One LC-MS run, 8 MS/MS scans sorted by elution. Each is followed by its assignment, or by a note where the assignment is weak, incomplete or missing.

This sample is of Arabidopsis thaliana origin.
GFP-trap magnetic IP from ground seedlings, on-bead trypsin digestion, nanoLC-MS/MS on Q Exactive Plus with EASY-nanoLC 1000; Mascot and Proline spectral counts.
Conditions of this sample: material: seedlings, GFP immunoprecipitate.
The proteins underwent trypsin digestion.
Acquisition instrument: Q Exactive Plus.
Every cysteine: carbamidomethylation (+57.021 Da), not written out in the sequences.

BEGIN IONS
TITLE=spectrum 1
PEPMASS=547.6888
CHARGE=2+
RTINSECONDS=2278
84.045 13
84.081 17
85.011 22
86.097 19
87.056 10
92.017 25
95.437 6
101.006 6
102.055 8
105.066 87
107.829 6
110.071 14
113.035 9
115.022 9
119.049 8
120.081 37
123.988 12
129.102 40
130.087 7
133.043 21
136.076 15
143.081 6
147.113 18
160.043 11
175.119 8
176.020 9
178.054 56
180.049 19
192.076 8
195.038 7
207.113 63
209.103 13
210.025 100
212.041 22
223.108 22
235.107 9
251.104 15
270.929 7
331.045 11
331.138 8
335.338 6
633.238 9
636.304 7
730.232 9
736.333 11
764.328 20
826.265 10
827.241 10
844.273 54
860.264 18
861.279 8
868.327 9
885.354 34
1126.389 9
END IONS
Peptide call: no reliable match

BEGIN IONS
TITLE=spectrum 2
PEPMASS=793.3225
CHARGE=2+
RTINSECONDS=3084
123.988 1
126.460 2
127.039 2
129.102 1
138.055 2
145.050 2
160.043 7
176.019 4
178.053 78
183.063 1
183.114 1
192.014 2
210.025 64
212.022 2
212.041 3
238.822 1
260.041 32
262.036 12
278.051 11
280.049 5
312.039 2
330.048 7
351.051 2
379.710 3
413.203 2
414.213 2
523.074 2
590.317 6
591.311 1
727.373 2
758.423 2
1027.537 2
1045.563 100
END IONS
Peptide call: none found

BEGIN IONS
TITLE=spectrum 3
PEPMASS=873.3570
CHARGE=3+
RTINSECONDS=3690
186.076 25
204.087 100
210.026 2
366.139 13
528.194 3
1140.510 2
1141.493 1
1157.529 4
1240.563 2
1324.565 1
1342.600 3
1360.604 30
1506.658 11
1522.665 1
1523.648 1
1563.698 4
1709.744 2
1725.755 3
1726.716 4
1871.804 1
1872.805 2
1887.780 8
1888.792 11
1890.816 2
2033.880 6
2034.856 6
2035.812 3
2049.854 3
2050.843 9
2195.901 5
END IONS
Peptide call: none found

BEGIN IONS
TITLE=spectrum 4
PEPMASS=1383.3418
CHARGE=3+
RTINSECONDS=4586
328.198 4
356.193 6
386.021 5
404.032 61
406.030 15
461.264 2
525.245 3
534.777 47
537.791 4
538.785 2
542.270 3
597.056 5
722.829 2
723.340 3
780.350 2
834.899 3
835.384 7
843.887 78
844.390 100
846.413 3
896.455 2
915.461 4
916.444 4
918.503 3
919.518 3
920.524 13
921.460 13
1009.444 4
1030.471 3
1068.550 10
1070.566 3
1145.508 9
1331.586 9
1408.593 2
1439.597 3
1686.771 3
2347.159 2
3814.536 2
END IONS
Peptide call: not identified

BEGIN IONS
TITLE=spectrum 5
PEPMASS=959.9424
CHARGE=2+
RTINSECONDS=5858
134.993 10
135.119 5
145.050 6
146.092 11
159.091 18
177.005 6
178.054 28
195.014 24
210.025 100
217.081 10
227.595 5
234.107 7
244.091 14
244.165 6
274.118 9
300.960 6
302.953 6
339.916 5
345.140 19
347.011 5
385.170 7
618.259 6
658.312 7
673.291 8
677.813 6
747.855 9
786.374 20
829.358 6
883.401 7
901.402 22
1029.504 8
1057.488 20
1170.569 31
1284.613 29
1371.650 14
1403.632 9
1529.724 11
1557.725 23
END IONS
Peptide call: unidentified

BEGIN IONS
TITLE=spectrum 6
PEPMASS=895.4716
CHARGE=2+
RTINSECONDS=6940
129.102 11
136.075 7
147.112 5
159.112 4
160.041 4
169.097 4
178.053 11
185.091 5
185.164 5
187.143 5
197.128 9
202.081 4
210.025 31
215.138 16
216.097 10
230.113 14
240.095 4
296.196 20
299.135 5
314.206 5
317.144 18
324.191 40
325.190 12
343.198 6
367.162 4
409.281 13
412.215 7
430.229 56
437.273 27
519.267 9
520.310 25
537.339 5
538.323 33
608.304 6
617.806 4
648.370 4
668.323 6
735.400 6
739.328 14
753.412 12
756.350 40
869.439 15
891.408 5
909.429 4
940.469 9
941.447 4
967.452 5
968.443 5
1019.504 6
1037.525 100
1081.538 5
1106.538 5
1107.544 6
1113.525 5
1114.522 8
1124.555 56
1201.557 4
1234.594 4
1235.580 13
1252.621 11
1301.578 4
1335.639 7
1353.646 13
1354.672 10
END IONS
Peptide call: no peptide assigned

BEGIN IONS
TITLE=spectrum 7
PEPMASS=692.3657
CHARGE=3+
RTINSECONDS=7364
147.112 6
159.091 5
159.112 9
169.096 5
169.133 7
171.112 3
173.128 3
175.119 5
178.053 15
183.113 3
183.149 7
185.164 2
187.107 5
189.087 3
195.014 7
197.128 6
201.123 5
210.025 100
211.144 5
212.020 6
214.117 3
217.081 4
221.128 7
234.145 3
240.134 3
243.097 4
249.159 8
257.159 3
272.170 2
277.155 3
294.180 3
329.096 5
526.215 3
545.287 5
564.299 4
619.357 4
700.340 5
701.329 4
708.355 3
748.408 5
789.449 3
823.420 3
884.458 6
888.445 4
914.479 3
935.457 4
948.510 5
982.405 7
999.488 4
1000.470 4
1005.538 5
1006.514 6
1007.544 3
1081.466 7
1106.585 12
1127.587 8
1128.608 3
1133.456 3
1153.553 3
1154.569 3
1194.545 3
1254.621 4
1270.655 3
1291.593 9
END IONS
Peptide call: unidentified

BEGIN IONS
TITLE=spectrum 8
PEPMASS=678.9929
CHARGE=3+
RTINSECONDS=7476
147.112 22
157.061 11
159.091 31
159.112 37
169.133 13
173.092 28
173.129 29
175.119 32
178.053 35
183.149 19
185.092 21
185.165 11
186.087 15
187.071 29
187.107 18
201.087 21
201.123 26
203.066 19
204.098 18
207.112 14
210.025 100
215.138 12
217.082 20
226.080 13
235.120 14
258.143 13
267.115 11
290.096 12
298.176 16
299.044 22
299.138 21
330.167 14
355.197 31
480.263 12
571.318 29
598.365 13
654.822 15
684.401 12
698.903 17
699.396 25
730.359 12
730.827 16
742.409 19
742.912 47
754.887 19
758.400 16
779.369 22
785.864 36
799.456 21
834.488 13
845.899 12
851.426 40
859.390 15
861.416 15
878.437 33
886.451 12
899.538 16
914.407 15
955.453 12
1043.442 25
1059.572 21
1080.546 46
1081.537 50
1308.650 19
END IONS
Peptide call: AEYYSITDEEALEAFKR
Estimated probability: 45%
Alternatives: none in contention
Marked peaks: a2 = 173.092; y1 = 175.119; b2 = 201.087; y11 2+ = 654.822; y13 2+ = 754.887; y7 = 834.488; y11 = 1308.650